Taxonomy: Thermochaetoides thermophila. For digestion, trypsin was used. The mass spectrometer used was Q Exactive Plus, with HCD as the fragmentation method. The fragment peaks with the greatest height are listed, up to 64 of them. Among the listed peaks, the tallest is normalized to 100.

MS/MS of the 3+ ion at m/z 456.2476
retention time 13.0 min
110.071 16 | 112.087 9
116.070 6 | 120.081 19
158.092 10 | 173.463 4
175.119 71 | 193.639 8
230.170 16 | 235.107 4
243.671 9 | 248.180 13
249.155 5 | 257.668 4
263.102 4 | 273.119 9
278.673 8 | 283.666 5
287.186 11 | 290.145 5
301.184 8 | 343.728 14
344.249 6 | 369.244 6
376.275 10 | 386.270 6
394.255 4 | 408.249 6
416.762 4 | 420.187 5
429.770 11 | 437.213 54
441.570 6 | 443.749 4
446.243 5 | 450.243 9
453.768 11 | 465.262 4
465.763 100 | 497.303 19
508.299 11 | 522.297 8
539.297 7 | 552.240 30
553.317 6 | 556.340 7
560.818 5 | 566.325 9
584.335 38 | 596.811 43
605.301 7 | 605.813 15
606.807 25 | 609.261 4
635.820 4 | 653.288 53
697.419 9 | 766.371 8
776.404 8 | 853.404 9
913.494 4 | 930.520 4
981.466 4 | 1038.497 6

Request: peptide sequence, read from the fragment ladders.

The uncharged mass of the precursor at m/z 456.2476 (3+) is 1365.721 Da.

y fragments, read from the C-terminus, starting with one water and one proton (19.018):
y1 175.119: +156.101 = R
y2 290.145: +115.026 = D
y3 437.213: +147.068 = F
y4 552.240: +115.027 = D
y5 653.288: +101.048 = T
y6 766.371: +113.083 = L/I
y7 853.404: +87.033 = S
y8 981.466: +128.062 = Q
From: last y ion; to: whole peptide (MH+); difference: 385.26 = R with the terminal +229.16

Reading from the N-terminal end, the b series starts at a proton (1.007):
b1 386.270: +385.263 = R with the terminal +229.16
b 930.520: +544.250 = a stretch that the mass alone does not identify
From the last b ion to the whole peptide (MH+, less water): 418.20 = a stretch that the mass alone does not identify

The peptide that matches is [TMT6plex]-RQSLTDFDR, with a calculated mass of 1365.720 Da. These steps cannot tell L from I.

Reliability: firm, 99%
Ions assigned: y(1) +R at 175.119; y(2) +D at 290.145; y(3) +F at 437.213; y(4) +D at 552.240; y(5) +T at 653.288; y(6) +L at 766.371; y(7) +S at 853.404; y(8) +Q at 981.466; b(1) +[TMT6plex]-R at 386.270; b(1)++ at 193.639; b(2)++ +Q at 257.668; b(3)++ +S at 301.184; b(5)++ +LT at 408.249; b(6) +D at 930.520; b(6)++ at 465.763; b(7)++ +F at 539.297; b(8)++ +D at 596.811; y(1)-NH3 at 158.092; y(2)-NH3 at 273.119; y(3)-NH3 at 420.187; b(2)-NH3 at 497.303; b(2)-NH3++ at 249.155; b(3)-NH3 at 584.335; b(4)-NH3 at 697.419; b(6)-NH3 at 913.494; precursor-H2O+++ at 450.243; internal DF-CO at 235.107; internal DF at 263.102; immonium R-NH3 at 112.087; immonium F at 120.081; whole tag at 230.170